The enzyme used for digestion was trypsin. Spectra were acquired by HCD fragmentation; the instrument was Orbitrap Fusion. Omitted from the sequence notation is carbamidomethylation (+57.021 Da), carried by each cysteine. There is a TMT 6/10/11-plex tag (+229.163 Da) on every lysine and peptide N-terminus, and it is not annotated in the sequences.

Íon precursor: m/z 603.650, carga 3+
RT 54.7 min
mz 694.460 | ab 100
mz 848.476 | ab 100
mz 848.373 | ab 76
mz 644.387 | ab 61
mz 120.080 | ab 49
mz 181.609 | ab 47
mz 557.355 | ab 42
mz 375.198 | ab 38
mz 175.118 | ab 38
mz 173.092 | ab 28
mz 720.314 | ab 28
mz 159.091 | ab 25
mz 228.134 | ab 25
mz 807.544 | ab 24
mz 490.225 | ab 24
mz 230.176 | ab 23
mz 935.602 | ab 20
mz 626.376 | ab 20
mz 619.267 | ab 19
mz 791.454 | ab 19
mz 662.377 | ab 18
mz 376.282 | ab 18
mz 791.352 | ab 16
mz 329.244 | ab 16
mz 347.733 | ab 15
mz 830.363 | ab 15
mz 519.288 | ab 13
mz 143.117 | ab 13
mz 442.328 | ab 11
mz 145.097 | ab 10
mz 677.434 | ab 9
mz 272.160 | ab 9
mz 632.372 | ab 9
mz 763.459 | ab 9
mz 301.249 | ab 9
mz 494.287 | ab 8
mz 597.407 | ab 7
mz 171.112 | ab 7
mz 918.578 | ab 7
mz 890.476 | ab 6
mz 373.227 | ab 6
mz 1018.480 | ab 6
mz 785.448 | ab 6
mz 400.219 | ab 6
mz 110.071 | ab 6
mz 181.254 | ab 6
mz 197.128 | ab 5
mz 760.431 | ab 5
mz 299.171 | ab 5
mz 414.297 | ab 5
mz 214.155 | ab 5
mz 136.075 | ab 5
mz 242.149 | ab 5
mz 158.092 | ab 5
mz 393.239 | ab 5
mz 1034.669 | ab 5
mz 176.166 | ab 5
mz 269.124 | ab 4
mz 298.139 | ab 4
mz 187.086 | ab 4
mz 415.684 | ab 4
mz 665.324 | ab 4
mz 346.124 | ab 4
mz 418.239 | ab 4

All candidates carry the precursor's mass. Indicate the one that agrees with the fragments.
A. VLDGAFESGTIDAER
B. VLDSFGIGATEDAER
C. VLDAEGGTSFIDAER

Result: B, VLDSFGIGATEDAER. b and y ions that find a matching peak: 6 for A, 13 for B and 6 for C.

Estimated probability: 99%
Labelled peaks: 120.080 (F immonium) | 143.117 (internal GI-CO) | 145.097 (internal AT-CO) | 158.092 (y1-NH3) | 171.112 (internal GI) | 173.092 (internal AT) | 175.118 (y1) | 228.134 (internal GIG) | 242.149 (internal IGA) | 299.171 (internal GIGA) | 346.124 (internal TED) | 375.198 (y3) | 415.684 (y8-H2O²⁺) | 442.328 (b2) | 490.225 (y4) | 557.355 (b3) | 619.267 (y5) | 626.376 (b4-H2O) | 644.387 (b4) | 720.314 (y6) | 763.459 (a5) | 791.352 (y7) | 791.454 (b5) | 830.363 (y8-H2O) | 848.373 (y8) | 848.476 (b6) | 1018.480 (y10)